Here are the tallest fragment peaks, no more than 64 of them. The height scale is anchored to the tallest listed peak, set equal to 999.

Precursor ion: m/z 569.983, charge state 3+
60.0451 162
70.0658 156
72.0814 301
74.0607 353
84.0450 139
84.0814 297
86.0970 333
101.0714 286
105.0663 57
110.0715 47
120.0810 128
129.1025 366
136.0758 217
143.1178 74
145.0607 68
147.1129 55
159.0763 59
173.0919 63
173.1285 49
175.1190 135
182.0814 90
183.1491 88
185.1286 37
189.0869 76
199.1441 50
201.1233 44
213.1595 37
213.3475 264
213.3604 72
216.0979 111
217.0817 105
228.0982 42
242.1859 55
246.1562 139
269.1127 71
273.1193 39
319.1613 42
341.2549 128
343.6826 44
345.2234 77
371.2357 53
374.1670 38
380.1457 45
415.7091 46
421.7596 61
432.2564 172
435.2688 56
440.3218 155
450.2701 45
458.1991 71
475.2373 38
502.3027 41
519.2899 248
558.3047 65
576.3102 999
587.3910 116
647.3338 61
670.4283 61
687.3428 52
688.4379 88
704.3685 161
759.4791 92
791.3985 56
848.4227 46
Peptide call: KIVVFTATGSQGSSVAR (0.99)
Modifications: none
Molecular formula: C74H126N22O24
Intensity explained: 72%
Bonds covered: 15 of 16
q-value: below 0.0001
Organism: Cryptococcus neoformans
Neutral mass: 1706.927 Da
Peak labels:
m/z 60.05: immonium S
m/z 72.08: immonium V
m/z 74.06: immonium T
m/z 84.05: immonium Q-NH3
m/z 84.08: immonium K-NH3
m/z 86.10: immonium L/I
m/z 101.07: immonium Q
m/z 120.08: immonium F
m/z 145.06: int. GS
m/z 159.08: int. TG
m/z 173.09: int. TA
m/z 175.12: y1
m/z 199.14: int. VV
m/z 213.16: int. IV
m/z 216.10: int. SQ
m/z 242.19: b2
m/z 246.16: y2
m/z 273.12: int. GSQ
m/z 341.25: b3
m/z 343.68: y7-H2O 2+
m/z 345.22: y3
m/z 371.24: b7-H2O 2+
m/z 374.17: int. TGSQ
m/z 415.71: y9-H2O 2+
m/z 421.76: b8-H2O 2+
m/z 432.26: y4
m/z 440.32: b4
m/z 450.27: b9-H2O 2+
m/z 475.24: y10 2+
m/z 519.29: y5
m/z 558.30: y6-H2O
m/z 576.31: y6
m/z 587.39: b5
m/z 670.43: b6-H2O
m/z 687.34: y7-NH3
m/z 688.44: b6
m/z 704.37: y7
m/z 759.48: b7
m/z 791.40: y8
m/z 848.42: y9

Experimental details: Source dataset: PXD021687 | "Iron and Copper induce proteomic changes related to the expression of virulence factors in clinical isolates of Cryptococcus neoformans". Source species: Cryptococcus neoformans VNI. Experimental condition: strain: clinical isolate 2807 (VNI); material: cytoplasmic protein extract of yeast cells; medium: minimal medium. The proteins were cleaved with trypsin. Analysis was carried out on Q Exactive HF.